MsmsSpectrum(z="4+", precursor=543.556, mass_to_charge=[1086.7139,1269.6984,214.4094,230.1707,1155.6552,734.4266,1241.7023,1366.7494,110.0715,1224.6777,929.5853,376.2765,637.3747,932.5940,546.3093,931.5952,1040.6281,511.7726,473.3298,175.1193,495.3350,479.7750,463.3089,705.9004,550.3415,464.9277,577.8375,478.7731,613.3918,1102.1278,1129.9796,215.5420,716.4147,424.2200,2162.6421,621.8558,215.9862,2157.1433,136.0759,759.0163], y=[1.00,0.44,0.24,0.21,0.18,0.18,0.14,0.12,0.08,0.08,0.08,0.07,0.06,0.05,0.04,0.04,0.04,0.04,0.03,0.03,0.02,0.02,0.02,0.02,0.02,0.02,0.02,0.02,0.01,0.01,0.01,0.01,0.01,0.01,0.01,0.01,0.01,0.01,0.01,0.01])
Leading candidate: (+229.16)-AGTSHK(+229.16)DNPAPSSSK(+229.16) (firm)
PTMs: a TMT 6/10/11-plex tag on the N-terminus, a TMT 6/10/11-plex tag on K6 and a TMT 6/10/11-plex tag on K15 | Formula: C84[13C]12H158N23[15N]3O30 | Monoisotopic mass: 2170.1951 Da | Matched intensity: 47% | Bonds covered: 10 of 14 | Neutral mass: 2170.195 Da | Stretches of unproven order: A1-S4, H5-K6
Fragment annotation:
b(8)	1269.70
whole tag	230.17
b(7)	1155.66
y(5)	734.43
a(8)	1241.70
b(9)	1366.75
immonium H	110.07
y(1)	376.28
y(4)	637.37
b(4)	546.31
b(6)	1040.63
y(2)	463.31
y(3)	550.34
y(5)-H2O	716.41

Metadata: Sample organism: Homo sapiens. The sample: strain: iPSC line with NKX2-1 GFP and SFTPC tdTomato reporters; material: iPSC-derived alveolar epithelial type 2 cells; genotype: doxycycline-inducible KRAS G12D in AAVS1; extract: whole proteome; tmt mix: doxycycline vs vehicle. Proteolysis was carried out with trypsin. Instrument of acquisition: Q Exactive HF-X. The peak lists were processed by MaxQuant, which moves fragments of known charge to their 1+ m/z.